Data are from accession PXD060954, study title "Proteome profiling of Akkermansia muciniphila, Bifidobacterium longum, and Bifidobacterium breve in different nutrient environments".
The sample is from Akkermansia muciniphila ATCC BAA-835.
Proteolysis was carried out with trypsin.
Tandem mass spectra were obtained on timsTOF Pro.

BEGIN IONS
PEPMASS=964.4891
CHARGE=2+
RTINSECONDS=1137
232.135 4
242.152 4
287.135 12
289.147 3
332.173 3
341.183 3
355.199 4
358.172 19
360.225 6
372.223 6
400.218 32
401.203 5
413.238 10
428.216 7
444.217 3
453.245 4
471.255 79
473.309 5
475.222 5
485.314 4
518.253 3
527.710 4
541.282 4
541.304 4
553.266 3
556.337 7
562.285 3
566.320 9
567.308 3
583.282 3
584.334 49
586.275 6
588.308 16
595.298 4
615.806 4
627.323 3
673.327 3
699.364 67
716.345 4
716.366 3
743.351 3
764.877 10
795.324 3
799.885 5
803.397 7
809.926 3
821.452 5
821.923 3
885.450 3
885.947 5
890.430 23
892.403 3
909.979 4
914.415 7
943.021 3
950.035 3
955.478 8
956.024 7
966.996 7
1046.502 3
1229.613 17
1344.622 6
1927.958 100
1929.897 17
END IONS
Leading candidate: SAQIALDPELSSQLGDAGR (0.99)
Mods: none; Monoisotopic mass: 1926.9647 Da; Mass error: -0.5 ppm; Intensity explained: 69%; Bond coverage: 11 of 18; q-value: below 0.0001; Source protein: TPM domain-containing protein (Amuc_1023, B2UQW4); Position in protein: 171-189; Order not fixed by the main ion series: S1-A2, P8-L10, G15-R19
Peak identities: 287.135 [b3] | 372.223 [a4] | 400.218 [b4] | 413.238 [int(IALD)] | 453.245 [b5-H2O] | 471.255 [b5] | 475.222 [y5] | 567.308 [b6-NH3] | 584.334 [b6] | 588.308 [y6] | 699.364 [b7] | 716.366 [y7] | 764.877 [y15 2+] | 803.397 [y8] | 885.450 [y17 2+] | 885.947 [y17 2+ 13C] | 890.430 [y9] | 955.478 [parent-H2O 2+] | 1229.613 [y12] | 1344.622 [y13] | 1927.958 [parent]